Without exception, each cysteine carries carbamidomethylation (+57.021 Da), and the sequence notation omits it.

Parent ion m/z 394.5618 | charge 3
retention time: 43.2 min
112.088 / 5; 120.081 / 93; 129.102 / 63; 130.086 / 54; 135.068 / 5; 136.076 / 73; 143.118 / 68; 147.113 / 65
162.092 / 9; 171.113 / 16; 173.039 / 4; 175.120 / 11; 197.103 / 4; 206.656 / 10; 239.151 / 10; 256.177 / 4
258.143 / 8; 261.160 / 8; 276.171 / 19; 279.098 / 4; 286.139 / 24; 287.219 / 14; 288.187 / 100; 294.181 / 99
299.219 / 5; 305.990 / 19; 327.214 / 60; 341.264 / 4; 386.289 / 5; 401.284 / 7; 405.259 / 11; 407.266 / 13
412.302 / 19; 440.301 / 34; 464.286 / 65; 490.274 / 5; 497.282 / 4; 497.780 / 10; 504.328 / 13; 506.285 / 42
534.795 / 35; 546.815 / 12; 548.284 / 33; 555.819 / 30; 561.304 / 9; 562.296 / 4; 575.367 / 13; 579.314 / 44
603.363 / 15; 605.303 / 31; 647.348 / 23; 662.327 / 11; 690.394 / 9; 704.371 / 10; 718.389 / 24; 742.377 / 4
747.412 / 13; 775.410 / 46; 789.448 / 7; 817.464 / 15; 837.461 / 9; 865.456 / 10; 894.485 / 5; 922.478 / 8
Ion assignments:
- R-NH3 immonium, 112.09
- F immonium, 120.08
- y1-H2O, 129.10
- y1-NH3, 130.09
- Y immonium, 136.08
- a2, 143.12
- y1, 147.11
- b2, 171.11
- internal-LF, 261.16
- y2-H2O, 276.17
- internal-YD, 279.10
- internal-DGL, 286.14
- y2, 294.18
- a3, 299.22
- b3, 327.21
- y3, 407.27
- a4, 412.30
- b4, 440.30
- y4, 464.29
- y8-H2O^2+, 497.28
- y8^2+, 506.29
- internal-RLYD, 548.28
- y5-H2O, 561.30
- a5, 575.37
- y5, 579.31
- b5, 603.36
- a6, 690.39
- b6, 718.39
- y6, 742.38
- a7, 747.41
- b7, 775.41
Interpretation: GLRLYDGLFK, 99%
Mods: none; Calculated monoisotopic mass: 1180.6604 Da; Explained intensity: 69%; Bonds covered: 8 of 9; Protein: DNA damage-binding protein 1 (DDB1, Q16531); Residues: 132-141; Organism: Homo sapiens

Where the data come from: Species of origin: Homo sapiens. Fragmentation was carried out by HCD.